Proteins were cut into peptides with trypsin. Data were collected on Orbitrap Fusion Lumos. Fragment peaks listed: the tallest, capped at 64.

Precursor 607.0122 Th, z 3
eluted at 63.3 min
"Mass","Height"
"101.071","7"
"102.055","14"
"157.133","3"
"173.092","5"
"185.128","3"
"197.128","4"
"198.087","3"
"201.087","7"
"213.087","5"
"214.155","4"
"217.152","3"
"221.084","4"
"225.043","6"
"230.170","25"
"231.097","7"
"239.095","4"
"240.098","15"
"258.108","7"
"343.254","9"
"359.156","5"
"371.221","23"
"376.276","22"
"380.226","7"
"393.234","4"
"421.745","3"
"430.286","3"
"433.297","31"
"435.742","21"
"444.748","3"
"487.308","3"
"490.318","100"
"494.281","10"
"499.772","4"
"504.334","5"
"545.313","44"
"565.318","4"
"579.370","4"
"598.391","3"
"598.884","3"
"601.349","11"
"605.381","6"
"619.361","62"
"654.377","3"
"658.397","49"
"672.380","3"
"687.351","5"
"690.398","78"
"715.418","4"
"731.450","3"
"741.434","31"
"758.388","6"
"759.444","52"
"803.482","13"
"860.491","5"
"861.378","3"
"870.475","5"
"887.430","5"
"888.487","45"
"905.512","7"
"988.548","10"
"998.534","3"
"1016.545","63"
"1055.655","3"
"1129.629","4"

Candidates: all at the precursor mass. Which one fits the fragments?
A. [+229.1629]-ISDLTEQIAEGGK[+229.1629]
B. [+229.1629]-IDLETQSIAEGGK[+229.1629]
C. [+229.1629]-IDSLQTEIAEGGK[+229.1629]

A, i.e. [+229.1629]-ISDLTEQIAEGGK[+229.1629].

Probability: 99%
What each peak is:
y3	490.318
y5	690.398
b7	1016.545
y4	619.361
b5	759.444
b4	658.397
b6	888.487
b3	545.313
b5-H2O	741.434
y2	433.297
tag ion	230.170
y1	376.276
int(EQ-H2O)	240.098
immonium E	102.055
y6	803.482
y4-H2O	601.349
a7	988.548
b1	343.254
int(TE)	231.097
immonium Q	101.071
int(EQ)	258.108
int(AE)	201.087
a6	860.491
int(AE-CO)	173.092
int(TE-H2O)	213.087
b6-H2O	870.475
int(TEQ)	359.156
b8	1129.629
a5	731.450
b2	430.286
b7-H2O	998.534
y2²⁺	217.152
int(IA)	185.128
int(IA-CO)	157.133